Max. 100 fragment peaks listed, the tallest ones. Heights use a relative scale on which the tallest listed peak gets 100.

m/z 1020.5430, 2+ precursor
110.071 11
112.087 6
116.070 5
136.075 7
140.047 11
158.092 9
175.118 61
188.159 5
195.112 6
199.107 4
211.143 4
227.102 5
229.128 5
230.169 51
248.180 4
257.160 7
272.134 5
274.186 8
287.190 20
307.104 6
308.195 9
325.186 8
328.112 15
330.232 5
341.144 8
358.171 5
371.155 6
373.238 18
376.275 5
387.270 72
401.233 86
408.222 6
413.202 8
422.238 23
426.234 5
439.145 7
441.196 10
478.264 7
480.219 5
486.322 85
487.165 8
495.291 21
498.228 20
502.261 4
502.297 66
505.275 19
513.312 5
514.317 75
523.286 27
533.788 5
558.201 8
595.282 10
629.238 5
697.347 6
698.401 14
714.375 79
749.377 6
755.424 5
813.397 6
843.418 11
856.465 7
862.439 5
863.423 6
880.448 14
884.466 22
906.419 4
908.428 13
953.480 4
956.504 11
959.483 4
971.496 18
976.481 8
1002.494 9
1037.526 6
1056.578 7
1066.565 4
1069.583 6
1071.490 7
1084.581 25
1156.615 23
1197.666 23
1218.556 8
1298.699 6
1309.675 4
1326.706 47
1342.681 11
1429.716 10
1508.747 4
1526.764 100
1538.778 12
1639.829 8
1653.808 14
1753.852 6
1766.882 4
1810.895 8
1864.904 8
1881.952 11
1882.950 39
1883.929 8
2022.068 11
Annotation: 112.09 = imm. R-NH3, 158.09 = y(1)-NH3, 175.12 = y(1), 199.11 = internal-EP-CO, 211.14 = internal-LP, 227.10 = internal-EP, 230.17 = cleaved tag, 257.16 = y(2)-NH3, 274.19 = y(2), 287.19 = b(1), 325.19 = internal-NLP, 328.11 = internal-PDD, 371.16 = internal-PSGE, 373.24 = a(2), 387.27 = y(3), 401.23 = b(2), 441.20 = internal-PDDI, 486.32 = a(3), 502.30 = y(4), 514.32 = b(3), 697.35 = y(6)-NH3, 698.40 = b(5), 714.38 = y(6), 755.42 = b(6), 843.42 = y(7), 856.47 = a(7), 884.47 = b(7), 953.48 = b(8)-H2O, 956.50 = y(8), 971.50 = b(8), 1056.58 = a(9), 1066.57 = b(9)-H2O, 1069.58 = y(9), 1084.58 = b(9), 1156.62 = y(10), 1197.67 = b(10), 1309.68 = b(11)-NH3, 1326.71 = b(11), 1342.68 = y(12), 1429.72 = y(13), 1508.75 = y(14)-H2O, 1526.76 = y(14), 1538.78 = b(13), 1653.81 = b(14), 1766.88 = b(15)
Interpretation: (tmt)-GNLPSGESLLEPDDIVR
Match probability: 0.99
Alternative assignments: n/a
Modified residues: a TMT 6/10/11-plex tag on the N-terminus
Molecular formula: C85[13C]4H147N22[15N]O31
Error: -1.1 ppm
Explained intensity: 69%
Bonds covered: 15 of 16
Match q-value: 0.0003
Protein's organism: Nematostella vectensis
Precursor neutral mass: 2039.071 Da
Residues whose order the peaks leave open: P12-D13

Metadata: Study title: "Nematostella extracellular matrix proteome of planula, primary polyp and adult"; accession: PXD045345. organism=Nematostella vectensis. The sample: material: decellularized mesoglea (extracellular matrix). Enzyme used for proteolysis: trypsin. Spectra from Q Exactive.